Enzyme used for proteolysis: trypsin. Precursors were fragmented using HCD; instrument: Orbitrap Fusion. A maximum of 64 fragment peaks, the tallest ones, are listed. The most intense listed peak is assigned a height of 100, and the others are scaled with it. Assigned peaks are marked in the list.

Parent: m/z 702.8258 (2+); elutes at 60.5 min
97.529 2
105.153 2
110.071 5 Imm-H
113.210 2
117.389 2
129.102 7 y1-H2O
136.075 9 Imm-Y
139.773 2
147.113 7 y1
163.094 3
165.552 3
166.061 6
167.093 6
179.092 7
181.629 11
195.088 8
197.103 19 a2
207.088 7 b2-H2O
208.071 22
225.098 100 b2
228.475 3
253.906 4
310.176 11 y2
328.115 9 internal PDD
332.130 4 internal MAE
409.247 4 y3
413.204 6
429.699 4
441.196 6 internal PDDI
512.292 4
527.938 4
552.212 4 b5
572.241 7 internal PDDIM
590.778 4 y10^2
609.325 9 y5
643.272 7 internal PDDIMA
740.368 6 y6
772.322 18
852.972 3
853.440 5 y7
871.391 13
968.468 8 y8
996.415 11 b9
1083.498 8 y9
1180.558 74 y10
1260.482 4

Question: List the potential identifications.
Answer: SHPDDIMAEVYK
Probability correct: 99%

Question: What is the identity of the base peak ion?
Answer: m/z 225.098 corresponds to b2, i.e. the first 2 residues (SH), charge 1+.

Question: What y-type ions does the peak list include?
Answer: y1, y2, y3, y5, y6, y7, y8, y9 and y10.